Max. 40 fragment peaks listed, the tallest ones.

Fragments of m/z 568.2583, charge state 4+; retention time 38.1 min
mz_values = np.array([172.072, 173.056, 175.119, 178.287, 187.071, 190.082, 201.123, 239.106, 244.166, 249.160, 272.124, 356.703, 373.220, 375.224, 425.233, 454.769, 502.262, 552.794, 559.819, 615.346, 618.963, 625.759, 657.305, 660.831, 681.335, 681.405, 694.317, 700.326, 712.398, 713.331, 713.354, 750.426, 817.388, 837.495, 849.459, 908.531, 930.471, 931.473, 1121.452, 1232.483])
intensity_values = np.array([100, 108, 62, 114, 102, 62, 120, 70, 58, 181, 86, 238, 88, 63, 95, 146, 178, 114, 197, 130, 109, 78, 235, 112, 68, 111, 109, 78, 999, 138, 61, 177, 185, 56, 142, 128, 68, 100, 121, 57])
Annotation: 175.119 is y1; 373.220 is y3; 502.262 is y4; 615.346 is y5; 712.398 is y6; 356.703 is y6^2+; 849.459 is y7; 425.233 is y7^2+; 618.963 is y14^3+; 657.305 is y15^3+; 173.056 is b2
Candidate sequences:
* DGQDC[Carbamidomethyl]ERWNM[Oxidation]LHPLETPR, probability 0.98
Mass error: +1.6 ppm | Bond coverage: 9 of 17 | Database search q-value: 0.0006 | Protein: Pyruvate dehydrogenase E1 component (aceE, P0AFG9) | Protein's organism: Escherichia coli | Neutral mass: 2269.004 Da

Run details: The specimen is from Escherichia coli. Sample details: run type: fraction series; strain: K12; material: affinity pull-down eluate from cell lysate; genotype: SPA-tagged yacL; treatment: anti-FLAG pull-down, bait YacL; extract: sulfo-SDA crosslinked tryptic peptides, peptide size exclusion fraction; fraction: SEC fraction 09. Enzyme: trypsin. Analysis was carried out on Orbitrap Fusion Lumos.